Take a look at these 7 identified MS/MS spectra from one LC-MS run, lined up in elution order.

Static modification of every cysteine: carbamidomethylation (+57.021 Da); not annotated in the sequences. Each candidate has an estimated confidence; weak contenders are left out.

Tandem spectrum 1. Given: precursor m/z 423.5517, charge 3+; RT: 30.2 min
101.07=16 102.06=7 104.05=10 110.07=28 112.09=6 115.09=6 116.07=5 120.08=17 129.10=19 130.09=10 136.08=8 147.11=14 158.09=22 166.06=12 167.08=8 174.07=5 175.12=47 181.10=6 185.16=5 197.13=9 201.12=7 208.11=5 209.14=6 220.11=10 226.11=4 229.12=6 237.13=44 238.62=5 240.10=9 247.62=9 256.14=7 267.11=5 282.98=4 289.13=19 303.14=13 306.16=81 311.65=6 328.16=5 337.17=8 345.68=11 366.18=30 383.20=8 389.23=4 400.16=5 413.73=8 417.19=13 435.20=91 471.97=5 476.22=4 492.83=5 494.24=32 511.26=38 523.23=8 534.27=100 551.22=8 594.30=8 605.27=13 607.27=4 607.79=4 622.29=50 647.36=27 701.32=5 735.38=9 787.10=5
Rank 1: VHEQQLVEMR
Match confidence: 0.99
Matched intensity: 71%
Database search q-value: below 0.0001
Observed mass: 1267.633 Da
Peak labels: 101.07 = imm Q | 102.06 = imm E | 104.05 = imm M | 110.07 = imm H | 112.09 = imm R-NH3 | 158.09 = y1-NH3 | 175.12 = y1 | 201.12 = int. VE-CO | 209.14 = a2 | 229.12 = int. VE | 237.13 = b2 | 238.62 = b4-H2O 2+ | 247.62 = b4 2+ | 267.11 = int. HE | 289.13 = y2-NH3 | 303.14 = b5-NH3 2+ | 306.16 = y2 | 311.65 = b5 2+ | 366.18 = b3 | 417.19 = y3-H2O | 435.20 = y3 | 476.22 = b4-H2O | 494.24 = b4 | 523.23 = int. HEQQ | 534.27 = y4 | 594.30 = a5 | 605.27 = b5-NH3 | 622.29 = b5 | 647.36 = y5 | 735.38 = b6

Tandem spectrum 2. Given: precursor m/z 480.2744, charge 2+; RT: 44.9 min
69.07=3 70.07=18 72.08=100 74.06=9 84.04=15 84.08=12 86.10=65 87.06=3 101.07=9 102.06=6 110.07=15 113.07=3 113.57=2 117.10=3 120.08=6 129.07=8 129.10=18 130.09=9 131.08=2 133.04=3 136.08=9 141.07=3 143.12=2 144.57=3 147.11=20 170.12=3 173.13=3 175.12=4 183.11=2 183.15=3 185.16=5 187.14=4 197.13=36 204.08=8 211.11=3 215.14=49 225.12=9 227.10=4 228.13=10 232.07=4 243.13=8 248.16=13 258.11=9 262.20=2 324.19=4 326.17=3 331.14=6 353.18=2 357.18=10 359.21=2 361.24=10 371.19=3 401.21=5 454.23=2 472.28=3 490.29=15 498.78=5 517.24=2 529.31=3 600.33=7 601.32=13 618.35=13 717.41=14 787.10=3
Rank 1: EIVQELTK
Match confidence: 0.99
Matched intensity: 70%
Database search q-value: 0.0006
Observed mass: 958.534 Da
Peak labels: 72.08 = imm V | 74.06 = imm T | 84.04 = imm E-H2O | 84.08 = imm K-NH3 | 86.10 = imm L/I | 101.07 = imm Q | 102.06 = a1 | 129.10 = y1-H2O | 130.09 = y1-NH3 | 147.11 = y1 | 215.14 = a2 | 225.12 = b2-H2O | 228.13 = int. VQ | 243.13 = b2 | 248.16 = y2 | 258.11 = int. QE | 324.19 = b3-H2O | 353.18 = int. QEL-H2O | 357.18 = int. VQE | 359.21 = y6 2+ | 361.24 = y3 | 371.19 = int. QEL | 472.28 = y4-H2O | 490.29 = y4 | 600.33 = y5-H2O | 601.32 = y5-NH3 | 618.35 = y5 | 717.41 = y6

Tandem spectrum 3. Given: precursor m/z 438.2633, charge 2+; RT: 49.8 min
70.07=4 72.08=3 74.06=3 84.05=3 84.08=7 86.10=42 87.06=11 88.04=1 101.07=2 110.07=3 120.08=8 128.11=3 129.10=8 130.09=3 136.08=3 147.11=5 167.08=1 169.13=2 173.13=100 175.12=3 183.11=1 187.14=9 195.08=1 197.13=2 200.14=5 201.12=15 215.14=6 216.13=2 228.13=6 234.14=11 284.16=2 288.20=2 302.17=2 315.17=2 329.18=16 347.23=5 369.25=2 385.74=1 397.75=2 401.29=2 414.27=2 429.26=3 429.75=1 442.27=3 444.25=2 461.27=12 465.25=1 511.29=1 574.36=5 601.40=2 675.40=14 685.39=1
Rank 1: SLTINISK
Match confidence: 0.90
Other possibilities: LSTINISK, probability 0.10
Another sequence also explains some of the peaks.
Matched intensity: 86%
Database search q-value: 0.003
Observed mass: 874.512 Da
Peak labels (top candidate): 74.06 = imm T | 84.08 = imm K-NH3 | 86.10 = imm L/I | 87.06 = imm N | 129.10 = y1-H2O | 130.09 = y1-NH3 | 147.11 = y1 | 173.13 = a2 | 183.11 = b2-H2O | 187.14 = int. LT-CO | 197.13 = int. LT-H2O | 200.14 = int. IN-CO | 201.12 = b2 | 215.14 = int. LT | 216.13 = y2-H2O | 228.13 = int. IN | 234.14 = y2 | 284.16 = b3-H2O | 302.17 = b3 | 315.17 = int. NIS | 329.18 = int. TIN | 347.23 = y3 | 385.74 = y7-H2O 2+ | 429.26 = p-H2O 2+ | 429.75 = p-NH3 2+ | 442.27 = int. LTIN | 444.25 = y4-NH3 | 461.27 = y4 | 511.29 = b5-H2O | 574.36 = y5 | 675.40 = y6

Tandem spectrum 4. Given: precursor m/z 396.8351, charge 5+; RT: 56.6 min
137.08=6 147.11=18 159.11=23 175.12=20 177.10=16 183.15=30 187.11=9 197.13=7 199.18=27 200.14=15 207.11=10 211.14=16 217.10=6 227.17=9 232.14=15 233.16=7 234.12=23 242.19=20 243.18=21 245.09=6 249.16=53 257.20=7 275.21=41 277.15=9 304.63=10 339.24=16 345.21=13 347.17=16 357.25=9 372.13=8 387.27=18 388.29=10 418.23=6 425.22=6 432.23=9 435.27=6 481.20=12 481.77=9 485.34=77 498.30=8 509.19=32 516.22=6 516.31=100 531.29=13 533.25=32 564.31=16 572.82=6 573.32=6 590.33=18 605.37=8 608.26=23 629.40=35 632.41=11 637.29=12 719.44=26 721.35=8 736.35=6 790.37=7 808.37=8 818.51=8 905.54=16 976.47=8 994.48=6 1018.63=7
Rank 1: IIKPCNHVLSVSFPIKK
Match confidence: 0.99
Matched intensity: 37%
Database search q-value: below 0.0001
Observed mass: 1979.139 Da
Peak labels: 147.11 = y1 | 199.18 = a2 | 227.17 = b2 | 243.18 = y4 2+ | 257.20 = y2-H2O | 275.21 = y2 | 339.24 = int. IKP | 372.13 = int. PCN | 388.29 = y3 | 432.23 = b7 2+ | 481.77 = b8 2+ | 485.34 = y4 | 509.19 = int. PCNH | 572.82 = b10-H2O 2+ | 573.32 = b10-H2O 2+ 13C | 608.26 = int. PCNHV | 632.41 = y5 | 719.44 = y6 | 721.35 = int. PCNHVL | 818.51 = y7 | 905.54 = y8 | 1018.63 = y9

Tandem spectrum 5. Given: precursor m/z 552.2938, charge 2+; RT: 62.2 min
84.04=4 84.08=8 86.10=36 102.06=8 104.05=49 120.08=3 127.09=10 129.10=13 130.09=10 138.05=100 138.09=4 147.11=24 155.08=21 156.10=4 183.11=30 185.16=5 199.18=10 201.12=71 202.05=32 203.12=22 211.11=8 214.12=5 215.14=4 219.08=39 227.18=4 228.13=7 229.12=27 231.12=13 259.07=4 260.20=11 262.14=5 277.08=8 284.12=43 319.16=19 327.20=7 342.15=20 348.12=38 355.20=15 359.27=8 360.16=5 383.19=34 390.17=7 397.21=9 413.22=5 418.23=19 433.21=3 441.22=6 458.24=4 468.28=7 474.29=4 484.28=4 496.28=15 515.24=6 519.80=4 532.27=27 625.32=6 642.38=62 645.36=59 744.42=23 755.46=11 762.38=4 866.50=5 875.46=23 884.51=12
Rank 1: EVMVINVGDK
Match confidence: 0.99
Matched intensity: 43%
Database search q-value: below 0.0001
Observed mass: 1102.573 Da
Peak labels: 84.04 = imm E-H2O | 84.08 = imm K-NH3 | 86.10 = imm L/I | 102.06 = a1 | 104.05 = imm M | 129.10 = y1-H2O | 130.09 = y1-NH3 | 147.11 = y1 | 201.12 = a2 | 211.11 = b2-H2O | 229.12 = b2 | 262.14 = y2 | 319.16 = y3 | 327.20 = int. VIN | 342.15 = b3-H2O | 360.16 = b3 | 418.23 = y4 | 441.22 = b4-H2O | 458.24 = int. MVIN | 515.24 = y5-NH3 | 532.27 = y5 | 645.36 = y6 | 744.42 = y7 | 875.46 = y8

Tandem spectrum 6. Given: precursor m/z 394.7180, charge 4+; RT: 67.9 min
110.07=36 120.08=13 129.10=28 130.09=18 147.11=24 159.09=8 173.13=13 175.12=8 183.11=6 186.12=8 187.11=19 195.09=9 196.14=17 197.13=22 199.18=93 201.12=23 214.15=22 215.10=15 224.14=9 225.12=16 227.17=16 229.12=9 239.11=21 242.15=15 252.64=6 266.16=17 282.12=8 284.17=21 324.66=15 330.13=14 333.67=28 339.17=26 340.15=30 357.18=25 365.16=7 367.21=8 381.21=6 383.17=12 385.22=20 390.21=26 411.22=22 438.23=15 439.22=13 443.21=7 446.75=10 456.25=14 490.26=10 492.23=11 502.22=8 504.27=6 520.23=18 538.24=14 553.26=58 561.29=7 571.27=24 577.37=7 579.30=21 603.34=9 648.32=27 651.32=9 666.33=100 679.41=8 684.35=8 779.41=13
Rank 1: QLDVDILISGHTHK
Match confidence: 0.99
Matched intensity: 83%
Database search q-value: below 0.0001
Observed mass: 1574.843 Da
Peak labels: 110.07 = imm H | 129.10 = y1-H2O | 130.09 = y1-NH3 | 147.11 = y1 | 173.13 = int. IS-CO | 183.11 = int. IS-H2O | 187.11 = int. DV-CO | 195.09 = int. GH | 199.18 = int. IL-CO | 201.12 = int. IS | 214.15 = a2 | 215.10 = int. DV | 224.14 = b2-H2O | 225.12 = b2-NH3 | 227.17 = int. IL | 229.12 = int. LD | 239.11 = int. HT | 242.15 = b2 | 252.64 = y4-H2O 2+ | 266.16 = y2-H2O | 282.12 = int. SGH | 284.17 = y2 | 324.66 = y6-H2O 2+ | 330.13 = int. DVD | 333.67 = y6 2+ | 339.17 = b3-H2O | 340.15 = b3-NH3 | 357.18 = b3 | 367.21 = y3-H2O | 381.21 = y7-H2O 2+ | 383.17 = int. SGHT | 385.22 = y3 | 390.21 = y7 2+ | 438.23 = b4-H2O | 439.22 = b4-NH3 | 443.21 = int. LDVD | 446.75 = y8 2+ | 456.25 = b4 | 504.27 = y4-H2O | 553.26 = b5-H2O | 561.29 = y5-H2O | 571.27 = b5 | 579.30 = y5 | 648.32 = y6-H2O | 666.33 = y6 | 684.35 = b6 | 779.41 = y7

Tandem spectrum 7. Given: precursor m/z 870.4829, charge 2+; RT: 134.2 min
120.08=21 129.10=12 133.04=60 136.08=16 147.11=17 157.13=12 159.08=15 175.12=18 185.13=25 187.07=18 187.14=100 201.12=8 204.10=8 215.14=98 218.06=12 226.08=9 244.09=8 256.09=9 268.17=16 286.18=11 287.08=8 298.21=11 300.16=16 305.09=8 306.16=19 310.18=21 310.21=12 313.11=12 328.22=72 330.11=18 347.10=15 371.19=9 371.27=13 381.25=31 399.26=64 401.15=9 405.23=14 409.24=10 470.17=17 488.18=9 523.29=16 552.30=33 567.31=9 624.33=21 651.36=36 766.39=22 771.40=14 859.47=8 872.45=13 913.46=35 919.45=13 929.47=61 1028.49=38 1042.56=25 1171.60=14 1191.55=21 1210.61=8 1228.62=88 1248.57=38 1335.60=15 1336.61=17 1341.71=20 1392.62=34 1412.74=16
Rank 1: TILAIGELGTFTNVYK
Match confidence: 0.99
Matched intensity: 59%
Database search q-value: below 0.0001
Observed mass: 1738.951 Da
Peak labels: 120.08 = imm F | 129.10 = y1-H2O | 136.08 = imm Y | 147.11 = y1 | 157.13 = int. LA-CO | 159.08 = int. GT | 185.13 = int. LA | 187.07 = int. GE | 187.14 = a2 | 215.14 = b2 | 298.21 = int. ILA | 300.16 = int. IGE | 310.18 = y2 | 310.21 = b3-H2O | 328.22 = b3 | 371.19 = int. AIGE | 371.27 = a4 | 381.25 = b4-H2O | 399.26 = b4 | 409.24 = y3 | 523.29 = y4 | 624.33 = y5 | 771.40 = y6 | 872.45 = y7 | 929.47 = y8 | 1042.56 = y9 | 1171.60 = y10 | 1210.61 = y11-H2O | 1228.62 = y11 | 1341.71 = y12 | 1412.74 = y13

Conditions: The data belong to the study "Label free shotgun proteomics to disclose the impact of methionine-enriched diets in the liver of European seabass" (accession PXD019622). Taxon: Dicentrarchus labrax. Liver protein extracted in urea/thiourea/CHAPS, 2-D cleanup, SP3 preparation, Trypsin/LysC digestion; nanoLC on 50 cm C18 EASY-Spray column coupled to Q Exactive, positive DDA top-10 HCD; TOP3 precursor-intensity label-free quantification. enzyme=trypsin. Source instrument: Q Exactive.